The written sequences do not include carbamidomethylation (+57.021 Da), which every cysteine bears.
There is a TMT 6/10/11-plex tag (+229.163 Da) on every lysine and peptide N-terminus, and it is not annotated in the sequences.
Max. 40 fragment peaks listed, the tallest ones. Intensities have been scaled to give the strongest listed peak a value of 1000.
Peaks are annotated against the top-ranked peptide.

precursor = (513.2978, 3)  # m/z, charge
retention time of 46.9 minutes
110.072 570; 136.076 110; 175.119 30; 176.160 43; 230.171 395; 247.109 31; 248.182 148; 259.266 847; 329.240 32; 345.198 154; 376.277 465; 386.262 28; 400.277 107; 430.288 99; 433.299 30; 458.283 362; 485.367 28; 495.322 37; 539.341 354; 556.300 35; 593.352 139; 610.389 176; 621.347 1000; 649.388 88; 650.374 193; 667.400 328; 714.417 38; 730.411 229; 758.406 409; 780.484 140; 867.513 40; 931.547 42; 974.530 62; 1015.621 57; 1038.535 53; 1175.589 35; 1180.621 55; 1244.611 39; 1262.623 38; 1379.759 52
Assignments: 110.07: imm(H), 136.08: imm(Y), 230.17: cleaved tag, 345.20: b1, 376.28: y1, 430.29: a2, 458.28: b2, 539.34: y2, 593.35: a3, 621.35: b3, 649.39: y3-H2O, 650.37: y3-NH3, 667.40: y3, 730.41: a4, 758.41: b4, 780.48: y4
Plausible peptides:
#1 DIYHIQYK [near certain, 99%]
PTMs: only the fixed ones
Monoisotopic mass: 1536.8706 Da
Precursor error: +0.6 ppm
Matched intensity: 71%
Bond coverage: 7 of 7
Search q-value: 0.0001
Organism: Bacillus subtilis
Observed mass: 1536.872 Da
Order not shown by the fragments: none

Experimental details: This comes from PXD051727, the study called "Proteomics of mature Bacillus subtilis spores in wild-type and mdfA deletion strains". The specimen is from Bacillus subtilis PY79. Sample conditions: strain: PY79; material: mature spores; extract: high pH reversed-phase peptide fraction; fraction: 4. The proteins were cleaved with trypsin. Mass spectrometer used: Orbitrap Fusion.